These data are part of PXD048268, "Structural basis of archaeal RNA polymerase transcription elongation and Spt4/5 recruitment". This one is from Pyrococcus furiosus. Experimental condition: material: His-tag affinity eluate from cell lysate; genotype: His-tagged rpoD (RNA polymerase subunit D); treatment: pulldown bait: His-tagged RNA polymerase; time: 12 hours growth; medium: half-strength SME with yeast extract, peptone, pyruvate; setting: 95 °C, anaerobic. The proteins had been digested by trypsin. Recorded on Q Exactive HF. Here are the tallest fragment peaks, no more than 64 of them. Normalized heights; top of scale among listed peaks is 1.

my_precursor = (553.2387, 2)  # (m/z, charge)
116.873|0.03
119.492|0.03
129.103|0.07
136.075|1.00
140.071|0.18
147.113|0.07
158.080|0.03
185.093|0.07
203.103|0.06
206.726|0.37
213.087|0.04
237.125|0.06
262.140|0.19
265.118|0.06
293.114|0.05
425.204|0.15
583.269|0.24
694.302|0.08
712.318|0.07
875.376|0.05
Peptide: ETYEGTYDK (99%)
Elemental formula: C48H68N10O20; Share of listed intensity explained: 76%; Precursor neutral mass: 1104.463 Da; Residues the ladder does not order: E1-T2, G5-T6
Matched peaks: y1-H2O (129.103); immonium Y (136.075); y1 (147.113); a2 (203.103); b2-H2O (213.087); TY-CO internal (237.125); y2 (262.140); TY internal (265.118); YE internal (293.114); y3 (425.204); y5 (583.269); y6-H2O (694.302); y6 (712.318); y7 (875.376)